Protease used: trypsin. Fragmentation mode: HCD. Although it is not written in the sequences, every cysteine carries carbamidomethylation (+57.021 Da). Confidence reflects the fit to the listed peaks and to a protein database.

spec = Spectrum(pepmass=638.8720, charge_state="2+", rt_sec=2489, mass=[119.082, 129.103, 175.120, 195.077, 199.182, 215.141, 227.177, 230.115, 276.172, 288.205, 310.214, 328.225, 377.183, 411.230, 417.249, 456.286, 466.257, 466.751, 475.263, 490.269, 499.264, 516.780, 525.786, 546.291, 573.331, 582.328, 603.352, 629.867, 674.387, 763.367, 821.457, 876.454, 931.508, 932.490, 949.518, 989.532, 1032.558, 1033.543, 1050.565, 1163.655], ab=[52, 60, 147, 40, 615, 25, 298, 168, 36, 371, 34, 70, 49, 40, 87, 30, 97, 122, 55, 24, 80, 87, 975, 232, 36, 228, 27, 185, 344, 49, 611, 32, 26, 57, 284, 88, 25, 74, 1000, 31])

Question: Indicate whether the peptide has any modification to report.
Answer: No, nothing to report.

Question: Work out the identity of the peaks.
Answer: y8+ = 1050.57 | y8++ = 525.79 | a2+ = 199.18 | y6+ = 821.46 | y2+ = 288.21 | y5+ = 674.39 | b2+ = 227.18 | y7+ = 949.52 | y4+ = 546.29 | y9++ = 582.33 | prec-H2O++ = 629.87 | int. TQ = 230.12 | y1+ = 175.12 | y7-NH3++ = 466.75 | y7-H2O++ = 466.26 | b8+ = 989.53 | y8-H2O++ = 516.78 | y3+ = 417.25 | y8-NH3+ = 1033.54 | b3+ = 328.23 | y7-NH3+ = 932.49 | y7++ = 475.26 | int. TQF = 377.18 | y6++ = 411.23 | int. FK = 276.17 | b3-H2O+ = 310.21 | y9+ = 1163.66 | b4+ = 456.29 | b5+ = 603.35 | y7-H2O+ = 931.51 | int. IT = 215.14 | y8-H2O+ = 1032.56 | int. ITQF = 490.27

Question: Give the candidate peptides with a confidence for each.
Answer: LITQFKEEIR
Probability: 0.99

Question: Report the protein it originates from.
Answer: Noelin-3 (OLFM3, Q96PB7), residues 169 to 178.